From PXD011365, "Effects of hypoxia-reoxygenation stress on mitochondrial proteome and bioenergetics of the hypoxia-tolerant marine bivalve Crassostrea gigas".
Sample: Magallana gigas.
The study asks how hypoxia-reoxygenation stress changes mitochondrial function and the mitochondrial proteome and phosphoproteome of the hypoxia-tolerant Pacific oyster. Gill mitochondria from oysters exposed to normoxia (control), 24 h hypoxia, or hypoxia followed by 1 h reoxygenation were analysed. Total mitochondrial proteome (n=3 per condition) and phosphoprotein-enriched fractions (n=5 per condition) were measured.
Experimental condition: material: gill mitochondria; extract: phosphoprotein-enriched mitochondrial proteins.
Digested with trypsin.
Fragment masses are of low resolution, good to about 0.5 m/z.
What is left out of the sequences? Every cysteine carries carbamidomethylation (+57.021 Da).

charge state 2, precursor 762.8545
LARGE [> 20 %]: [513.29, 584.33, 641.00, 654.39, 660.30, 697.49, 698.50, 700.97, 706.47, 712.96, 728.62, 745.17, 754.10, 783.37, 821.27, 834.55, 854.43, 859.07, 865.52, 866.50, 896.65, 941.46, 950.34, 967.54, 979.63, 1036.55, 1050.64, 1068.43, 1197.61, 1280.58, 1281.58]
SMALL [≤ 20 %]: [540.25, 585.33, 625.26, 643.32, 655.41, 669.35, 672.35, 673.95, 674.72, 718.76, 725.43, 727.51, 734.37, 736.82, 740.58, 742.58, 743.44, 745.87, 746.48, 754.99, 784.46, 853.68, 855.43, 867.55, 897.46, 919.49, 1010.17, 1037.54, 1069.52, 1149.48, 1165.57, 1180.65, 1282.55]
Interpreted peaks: 513.29 y4 | 584.33 y5 | 697.49 y6 | 865.52 y8 | 979.63 y9 | 1036.55 y10 | 1165.57 y11 | 1280.58 y12 | 641.00 y12(2+) | 706.47 y13(2+) | 660.30 b6 | 941.46 b9 | 1149.48 b11 | 643.32 b6-17 | 754.10 precursor-18(2+) | 585.33 y5 M+1 | 698.50 y6 M+1 | 866.50 y8 M+1 | 1037.54 y10 M+1 | 1281.58 y12 M+1
Best match: IMDEGNPALAHDEL
Match confidence: 0.99
Other contenders: none
Calculated mass: 1523.6926 Da; Precursor mass error: +1.2 ppm; Explained intensity: 45%; Cleavages seen: 10 of 13; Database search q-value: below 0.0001; Protein match: Carboxylic ester hydrolase (A0A8W8J4I3); Species: Magallana gigas; Stretches of unproven order: P7-A8, D12-L14